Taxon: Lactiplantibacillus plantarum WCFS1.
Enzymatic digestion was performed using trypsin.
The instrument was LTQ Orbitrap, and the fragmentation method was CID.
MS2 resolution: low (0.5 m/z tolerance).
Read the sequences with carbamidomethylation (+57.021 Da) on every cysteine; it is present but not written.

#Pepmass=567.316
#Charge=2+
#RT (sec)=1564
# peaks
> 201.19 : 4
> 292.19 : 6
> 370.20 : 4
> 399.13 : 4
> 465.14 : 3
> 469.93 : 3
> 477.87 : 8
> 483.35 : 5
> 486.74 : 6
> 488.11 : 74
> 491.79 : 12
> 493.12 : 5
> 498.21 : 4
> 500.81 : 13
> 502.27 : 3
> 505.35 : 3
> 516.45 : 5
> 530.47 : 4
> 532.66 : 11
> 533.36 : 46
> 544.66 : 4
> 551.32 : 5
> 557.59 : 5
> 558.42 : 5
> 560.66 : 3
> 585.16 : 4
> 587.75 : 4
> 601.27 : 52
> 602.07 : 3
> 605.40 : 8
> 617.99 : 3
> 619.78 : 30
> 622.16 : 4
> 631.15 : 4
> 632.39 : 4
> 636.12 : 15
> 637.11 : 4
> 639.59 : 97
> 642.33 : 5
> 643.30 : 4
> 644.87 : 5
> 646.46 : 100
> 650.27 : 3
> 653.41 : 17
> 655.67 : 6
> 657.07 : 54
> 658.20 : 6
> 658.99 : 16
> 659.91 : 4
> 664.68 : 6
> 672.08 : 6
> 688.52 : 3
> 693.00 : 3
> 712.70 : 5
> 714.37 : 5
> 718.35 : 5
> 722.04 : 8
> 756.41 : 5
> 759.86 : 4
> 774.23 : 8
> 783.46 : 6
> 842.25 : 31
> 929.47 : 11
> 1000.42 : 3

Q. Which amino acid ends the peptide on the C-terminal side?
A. Aspartate (D).

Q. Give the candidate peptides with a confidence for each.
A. {"YKGAILPVSAD": "firm, 99%"}

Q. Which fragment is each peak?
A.
y5: 488.11
y6: 601.27
y7: 714.37
y9: 842.25
b5: 533.36
b6: 646.46
b9: 929.47
b10: 1000.42
b10(2+): 500.81
b10-H2O(2+): 491.79

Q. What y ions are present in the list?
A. y5, y6, y7 and y9.